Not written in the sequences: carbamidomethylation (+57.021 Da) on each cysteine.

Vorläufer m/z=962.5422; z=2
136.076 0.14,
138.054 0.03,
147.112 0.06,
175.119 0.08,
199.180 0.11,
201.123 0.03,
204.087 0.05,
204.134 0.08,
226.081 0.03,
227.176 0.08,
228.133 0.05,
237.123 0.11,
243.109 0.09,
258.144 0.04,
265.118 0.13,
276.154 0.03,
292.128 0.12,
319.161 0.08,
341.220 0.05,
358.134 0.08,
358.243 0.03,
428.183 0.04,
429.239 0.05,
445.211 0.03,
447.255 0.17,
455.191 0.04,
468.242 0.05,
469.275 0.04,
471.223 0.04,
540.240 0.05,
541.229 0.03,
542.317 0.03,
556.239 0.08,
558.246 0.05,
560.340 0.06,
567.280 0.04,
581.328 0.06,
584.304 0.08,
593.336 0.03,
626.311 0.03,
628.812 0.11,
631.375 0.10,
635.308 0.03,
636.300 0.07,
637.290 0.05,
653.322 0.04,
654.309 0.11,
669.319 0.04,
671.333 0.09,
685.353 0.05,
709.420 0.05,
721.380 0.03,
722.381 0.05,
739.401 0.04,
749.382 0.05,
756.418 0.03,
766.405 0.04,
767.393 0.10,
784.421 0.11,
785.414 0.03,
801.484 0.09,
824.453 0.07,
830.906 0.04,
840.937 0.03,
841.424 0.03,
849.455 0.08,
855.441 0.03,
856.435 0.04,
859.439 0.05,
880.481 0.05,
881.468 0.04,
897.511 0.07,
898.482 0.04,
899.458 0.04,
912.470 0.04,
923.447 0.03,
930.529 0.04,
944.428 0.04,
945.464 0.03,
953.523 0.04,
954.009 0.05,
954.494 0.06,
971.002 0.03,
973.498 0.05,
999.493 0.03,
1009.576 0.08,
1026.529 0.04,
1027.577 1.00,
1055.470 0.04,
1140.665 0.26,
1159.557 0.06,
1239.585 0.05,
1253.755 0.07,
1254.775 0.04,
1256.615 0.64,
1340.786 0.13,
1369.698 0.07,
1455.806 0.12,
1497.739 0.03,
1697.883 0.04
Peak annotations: 147.112 = y1+, 199.180 = a2+, 201.123 = int. SL, 204.134 = y2+, 227.176 = b2+, 228.133 = int. LN, 243.109 = int. NQ, 319.161 = y3+, 341.220 = b3+, 358.134 = int. NQD, 429.239 = y4-H2O+, 447.255 = y4+, 468.242 = int. PEGLA, 469.275 = b4+, 471.223 = int. LNQD, 560.340 = y5+, 567.280 = b5-NH3+, 581.328 = int. PEGLAI, 584.304 = b5+, 631.375 = y6+, 653.322 = b6-H2O+, 654.309 = b6-NH3+, 671.333 = b6+, 766.405 = b7-H2O+, 767.393 = b7-NH3+, 784.421 = b7+, 801.484 = y8+, 840.937 = y16-NH3++, 849.455 = y16++, 880.481 = b8-NH3+, 897.511 = b8+, 930.529 = y9+, 953.523 = parent-H2O++, 954.009 = parent-NH3++, 1009.576 = y10-H2O+, 1027.577 = y10+, 1140.665 = y11+, 1253.755 = y12+, 1340.786 = y13+, 1455.806 = y14+, 1697.883 = y16+
Suggested sequence: LLNQDSLLPEGLAIKDGK - very high
Explained intensity: 54%
Measured neutral mass: 1923.070 Da

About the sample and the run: Taxon: Nasonia vitripennis. The protein sample was treated with trypsin for digestion. The experiment used Q Exactive HF as its mass spectrometer.